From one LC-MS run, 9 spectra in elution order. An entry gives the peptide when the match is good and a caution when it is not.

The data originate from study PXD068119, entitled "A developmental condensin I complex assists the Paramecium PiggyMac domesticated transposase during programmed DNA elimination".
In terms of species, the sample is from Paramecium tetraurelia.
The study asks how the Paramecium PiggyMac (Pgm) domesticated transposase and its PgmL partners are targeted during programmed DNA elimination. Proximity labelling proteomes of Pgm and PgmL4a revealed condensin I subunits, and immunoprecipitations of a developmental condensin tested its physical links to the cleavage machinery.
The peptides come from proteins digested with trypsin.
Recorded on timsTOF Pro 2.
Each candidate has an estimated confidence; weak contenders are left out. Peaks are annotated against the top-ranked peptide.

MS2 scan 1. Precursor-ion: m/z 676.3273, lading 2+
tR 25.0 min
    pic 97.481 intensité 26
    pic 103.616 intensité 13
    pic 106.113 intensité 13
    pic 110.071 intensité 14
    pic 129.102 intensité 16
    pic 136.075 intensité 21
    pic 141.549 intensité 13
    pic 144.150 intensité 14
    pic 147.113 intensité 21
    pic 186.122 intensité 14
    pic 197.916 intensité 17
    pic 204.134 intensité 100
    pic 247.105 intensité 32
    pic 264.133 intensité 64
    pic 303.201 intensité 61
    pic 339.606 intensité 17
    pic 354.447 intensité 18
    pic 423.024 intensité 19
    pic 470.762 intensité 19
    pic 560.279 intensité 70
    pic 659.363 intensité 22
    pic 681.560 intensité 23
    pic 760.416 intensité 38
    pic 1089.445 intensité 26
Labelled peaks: 147.113 = y1, 204.134 = y2, 303.201 = y3, 659.363 = y6, 760.416 = y7, 129.102 = y1-H2O, 186.122 = y2-H2O, 264.133 = a2, 136.075 = immonium Y
Peptide call: QYNGETNEIVGK (0.90)
Calculated monoisotopic mass: 1350.6416 Da

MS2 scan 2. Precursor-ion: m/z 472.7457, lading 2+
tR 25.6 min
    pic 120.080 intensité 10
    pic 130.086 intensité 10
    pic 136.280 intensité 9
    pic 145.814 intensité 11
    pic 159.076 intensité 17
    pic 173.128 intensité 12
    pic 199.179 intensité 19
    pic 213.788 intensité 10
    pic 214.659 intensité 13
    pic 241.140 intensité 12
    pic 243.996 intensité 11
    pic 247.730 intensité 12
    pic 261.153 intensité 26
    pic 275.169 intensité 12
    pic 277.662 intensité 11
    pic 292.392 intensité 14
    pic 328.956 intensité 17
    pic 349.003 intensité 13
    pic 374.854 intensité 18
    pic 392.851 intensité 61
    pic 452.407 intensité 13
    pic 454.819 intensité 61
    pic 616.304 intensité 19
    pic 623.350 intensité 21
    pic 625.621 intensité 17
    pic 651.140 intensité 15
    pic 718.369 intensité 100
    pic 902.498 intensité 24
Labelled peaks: no ion series assigned
Peptide call: no confident match

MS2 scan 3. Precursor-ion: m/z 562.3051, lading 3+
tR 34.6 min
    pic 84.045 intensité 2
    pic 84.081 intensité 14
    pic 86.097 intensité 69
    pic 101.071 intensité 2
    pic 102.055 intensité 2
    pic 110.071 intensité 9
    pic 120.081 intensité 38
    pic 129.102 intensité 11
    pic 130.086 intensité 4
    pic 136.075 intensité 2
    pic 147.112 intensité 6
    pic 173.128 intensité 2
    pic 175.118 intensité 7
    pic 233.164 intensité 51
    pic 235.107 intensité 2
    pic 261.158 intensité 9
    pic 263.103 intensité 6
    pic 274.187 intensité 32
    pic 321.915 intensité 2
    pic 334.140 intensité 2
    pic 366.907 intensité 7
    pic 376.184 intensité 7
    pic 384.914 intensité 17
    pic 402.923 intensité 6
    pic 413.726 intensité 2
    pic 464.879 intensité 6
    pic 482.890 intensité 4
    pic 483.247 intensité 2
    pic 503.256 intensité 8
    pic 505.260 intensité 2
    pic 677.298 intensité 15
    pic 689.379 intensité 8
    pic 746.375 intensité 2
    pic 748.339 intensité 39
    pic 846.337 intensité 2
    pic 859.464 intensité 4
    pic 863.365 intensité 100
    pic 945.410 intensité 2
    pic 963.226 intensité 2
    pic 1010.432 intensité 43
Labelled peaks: 147.112 = y1, 505.260 = y5, 689.379 = y7, 413.726 = y8(2+), 746.375 = b6, 859.464 = b7, 129.102 = y1-H2O, 130.086 = y1-NH3, 84.045 = immonium E-H2O, 84.081 = immonium K-NH3, 86.097 = immonium L/I, 101.071 = immonium Q, 102.055 = immonium E, 110.071 = immonium H, 120.081 = immonium F
Peptide call: KFQNVELHALGEATK (0.75)

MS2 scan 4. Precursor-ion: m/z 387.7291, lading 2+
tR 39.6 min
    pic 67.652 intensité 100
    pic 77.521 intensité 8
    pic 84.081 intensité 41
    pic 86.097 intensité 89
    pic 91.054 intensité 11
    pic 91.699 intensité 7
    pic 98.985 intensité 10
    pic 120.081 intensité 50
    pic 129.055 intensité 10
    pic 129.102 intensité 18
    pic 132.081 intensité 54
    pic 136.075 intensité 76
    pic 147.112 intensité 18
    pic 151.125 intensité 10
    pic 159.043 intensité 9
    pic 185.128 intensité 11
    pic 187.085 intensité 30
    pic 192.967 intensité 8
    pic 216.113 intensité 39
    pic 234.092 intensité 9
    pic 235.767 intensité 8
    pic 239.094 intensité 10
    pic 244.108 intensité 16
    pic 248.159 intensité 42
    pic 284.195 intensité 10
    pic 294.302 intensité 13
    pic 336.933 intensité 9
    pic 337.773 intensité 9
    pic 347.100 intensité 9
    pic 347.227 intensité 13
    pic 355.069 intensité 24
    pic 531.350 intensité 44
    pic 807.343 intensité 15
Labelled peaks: 147.112 = y1, 248.159 = y2, 347.227 = y3, 531.350 = y5, 244.108 = b2, 129.102 = y1-H2O, 216.113 = a2, 284.195 = internal ALV, 84.081 = immonium K-NH3, 86.097 = immonium L/I
Peptide call: GWALVTK (0.60)

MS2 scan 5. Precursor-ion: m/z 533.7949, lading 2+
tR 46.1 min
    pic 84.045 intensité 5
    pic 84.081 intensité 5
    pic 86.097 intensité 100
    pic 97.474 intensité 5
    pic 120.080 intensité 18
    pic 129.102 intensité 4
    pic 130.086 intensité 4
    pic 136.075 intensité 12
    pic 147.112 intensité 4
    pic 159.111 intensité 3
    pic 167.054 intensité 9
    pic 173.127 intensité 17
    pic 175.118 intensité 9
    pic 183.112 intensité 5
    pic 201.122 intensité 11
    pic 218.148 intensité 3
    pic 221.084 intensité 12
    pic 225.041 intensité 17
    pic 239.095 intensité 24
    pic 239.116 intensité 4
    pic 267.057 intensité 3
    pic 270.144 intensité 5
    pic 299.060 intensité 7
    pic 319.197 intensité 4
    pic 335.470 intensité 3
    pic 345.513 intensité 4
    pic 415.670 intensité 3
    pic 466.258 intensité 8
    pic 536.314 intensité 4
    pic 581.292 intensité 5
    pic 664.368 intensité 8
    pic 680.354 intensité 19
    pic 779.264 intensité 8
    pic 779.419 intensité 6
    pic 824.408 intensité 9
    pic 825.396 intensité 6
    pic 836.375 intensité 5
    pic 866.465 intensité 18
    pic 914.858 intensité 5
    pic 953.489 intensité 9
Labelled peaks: 147.112 = y1, 218.148 = y2, 319.197 = y3, 466.258 = y4, 581.292 = y5, 680.354 = y6, 779.419 = y7, 866.465 = y8, 953.489 = y9, 201.122 = b2, 129.102 = y1-H2O, 130.086 = y1-NH3, 183.112 = b2-H2O, 270.144 = b3-H2O, 173.127 = a2, 84.081 = immonium K-NH3, 86.097 = immonium L/I, 120.080 = immonium F
Peptide call: LSSVVDFTAK (0.99)
Calculated monoisotopic mass: 1065.5706 Da

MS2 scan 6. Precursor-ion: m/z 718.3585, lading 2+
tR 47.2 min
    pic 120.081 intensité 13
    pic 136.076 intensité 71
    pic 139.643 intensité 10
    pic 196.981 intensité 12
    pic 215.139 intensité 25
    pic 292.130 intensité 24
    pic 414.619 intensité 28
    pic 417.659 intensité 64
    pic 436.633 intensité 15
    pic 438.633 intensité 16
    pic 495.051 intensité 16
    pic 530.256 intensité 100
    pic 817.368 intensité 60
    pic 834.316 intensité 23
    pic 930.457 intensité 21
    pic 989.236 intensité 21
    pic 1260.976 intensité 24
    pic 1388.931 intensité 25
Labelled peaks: 530.256 = y4, 817.368 = y7, 930.457 = y8, 215.139 = b2, 292.130 = internal YQ, 136.076 = immonium Y
Peptide call: TLYQIATDPEER (0.90)
Calculated monoisotopic mass: 1434.6991 Da

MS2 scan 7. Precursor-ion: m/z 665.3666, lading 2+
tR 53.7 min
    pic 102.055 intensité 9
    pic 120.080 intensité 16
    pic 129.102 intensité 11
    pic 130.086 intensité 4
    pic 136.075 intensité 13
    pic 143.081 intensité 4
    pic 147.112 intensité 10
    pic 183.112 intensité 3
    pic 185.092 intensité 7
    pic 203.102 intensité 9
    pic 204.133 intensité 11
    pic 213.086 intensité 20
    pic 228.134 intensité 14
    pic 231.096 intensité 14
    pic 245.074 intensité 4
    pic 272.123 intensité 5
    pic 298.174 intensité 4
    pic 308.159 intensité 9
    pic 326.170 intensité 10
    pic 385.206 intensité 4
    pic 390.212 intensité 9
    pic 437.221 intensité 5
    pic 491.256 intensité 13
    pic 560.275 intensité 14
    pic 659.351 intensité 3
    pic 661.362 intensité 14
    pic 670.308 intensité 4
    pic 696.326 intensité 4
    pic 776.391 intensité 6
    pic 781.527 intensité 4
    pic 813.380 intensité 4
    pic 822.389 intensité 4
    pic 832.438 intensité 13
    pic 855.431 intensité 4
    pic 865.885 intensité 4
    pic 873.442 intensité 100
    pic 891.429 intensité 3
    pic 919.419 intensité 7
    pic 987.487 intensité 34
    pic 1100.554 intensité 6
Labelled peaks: 147.112 = y1, 832.438 = y8, 143.081 = b2, 272.123 = b3, 385.206 = b4, 129.102 = y1-H2O, 130.086 = y1-NH3, 102.055 = immonium E
Peptide call: AAELIAEGDIISK (0.85)
Calculated monoisotopic mass: 1328.7187 Da
Apparently also in the isolation window: ETINPDGLTWGK (2+, m/z 665.84): 204.133 = y2, 231.096 = b2, 390.212 = y3, 491.256 = y4, 661.362 = y6, 776.391 = y7, 873.442 = y8, 987.487 = y9

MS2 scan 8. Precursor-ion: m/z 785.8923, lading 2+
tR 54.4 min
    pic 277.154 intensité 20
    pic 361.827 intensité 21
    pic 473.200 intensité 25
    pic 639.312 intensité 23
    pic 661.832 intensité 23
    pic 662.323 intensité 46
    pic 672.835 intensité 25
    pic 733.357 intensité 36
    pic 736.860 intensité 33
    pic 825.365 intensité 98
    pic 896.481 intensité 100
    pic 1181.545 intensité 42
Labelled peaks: 662.323 = y6, 825.365 = y7, 1181.545 = y10, 277.154 = b2, 639.312 = y11-NH3(2+)
Peptide call: LYLNELYNEQSGK (0.90)
Calculated monoisotopic mass: 1569.7675 Da

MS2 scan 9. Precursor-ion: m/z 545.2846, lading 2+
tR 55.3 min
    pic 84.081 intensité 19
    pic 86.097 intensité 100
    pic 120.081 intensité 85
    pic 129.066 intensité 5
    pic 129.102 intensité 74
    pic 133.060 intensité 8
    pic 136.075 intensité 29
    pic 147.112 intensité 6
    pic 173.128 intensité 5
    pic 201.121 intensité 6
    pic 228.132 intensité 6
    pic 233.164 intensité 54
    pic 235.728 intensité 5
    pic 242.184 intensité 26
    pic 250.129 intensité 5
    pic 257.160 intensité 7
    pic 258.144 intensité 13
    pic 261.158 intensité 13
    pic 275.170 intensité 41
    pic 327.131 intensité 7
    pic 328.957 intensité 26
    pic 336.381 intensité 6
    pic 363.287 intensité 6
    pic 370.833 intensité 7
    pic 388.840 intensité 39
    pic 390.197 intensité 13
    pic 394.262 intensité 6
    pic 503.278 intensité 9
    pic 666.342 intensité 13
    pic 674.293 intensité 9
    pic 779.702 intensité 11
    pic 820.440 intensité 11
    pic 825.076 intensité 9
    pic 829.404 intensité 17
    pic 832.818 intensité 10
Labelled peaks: 147.112 = y1, 261.158 = b2, 666.342 = b5, 829.404 = b6, 129.102 = y1-H2O, 233.164 = a2, 84.081 = immonium K-NH3, 86.097 = immonium L/I, 120.081 = immonium F, 136.075 = immonium Y
Peptide call: FIYLEYNK (0.55)